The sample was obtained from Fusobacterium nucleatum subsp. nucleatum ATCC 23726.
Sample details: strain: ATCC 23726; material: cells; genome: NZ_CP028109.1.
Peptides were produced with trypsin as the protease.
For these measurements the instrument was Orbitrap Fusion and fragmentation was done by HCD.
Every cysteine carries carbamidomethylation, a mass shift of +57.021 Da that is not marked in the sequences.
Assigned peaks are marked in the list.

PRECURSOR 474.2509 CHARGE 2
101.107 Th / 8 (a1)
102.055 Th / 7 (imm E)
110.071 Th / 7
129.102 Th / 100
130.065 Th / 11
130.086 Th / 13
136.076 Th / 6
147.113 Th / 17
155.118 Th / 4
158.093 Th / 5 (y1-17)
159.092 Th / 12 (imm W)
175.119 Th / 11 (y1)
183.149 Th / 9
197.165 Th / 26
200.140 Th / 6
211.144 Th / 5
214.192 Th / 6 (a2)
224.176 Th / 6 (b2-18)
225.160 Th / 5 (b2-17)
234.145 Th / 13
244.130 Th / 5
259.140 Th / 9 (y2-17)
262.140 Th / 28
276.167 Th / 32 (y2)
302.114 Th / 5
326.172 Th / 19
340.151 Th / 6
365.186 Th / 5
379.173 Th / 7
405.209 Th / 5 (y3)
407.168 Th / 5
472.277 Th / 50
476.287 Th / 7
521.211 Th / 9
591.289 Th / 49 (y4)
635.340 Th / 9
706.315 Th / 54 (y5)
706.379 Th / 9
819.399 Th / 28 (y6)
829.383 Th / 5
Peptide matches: {"KIDWETR": 0.99}
Modifications: none
Elemental formula: C42H66N12O13
Precursor mass error: +0.0 ppm
Cleavages seen: 6 of 6
From protein: N-acetyl sugar amidotransferase (HMPREF0397_1941, D5RFF6)
Organism: Fusobacterium nucleatum
Precursor neutral mass: 946.487 Da
Stretches of unproven order: none
Further peaks fit a co-eluting peptide: KLAYPIDK, 2+, precursor 474.28. Ions: y1 at 147.11, y2 at 262.14, y4 at 472.28, b4 at 476.29, y5 at 635.34, y6 at 706.38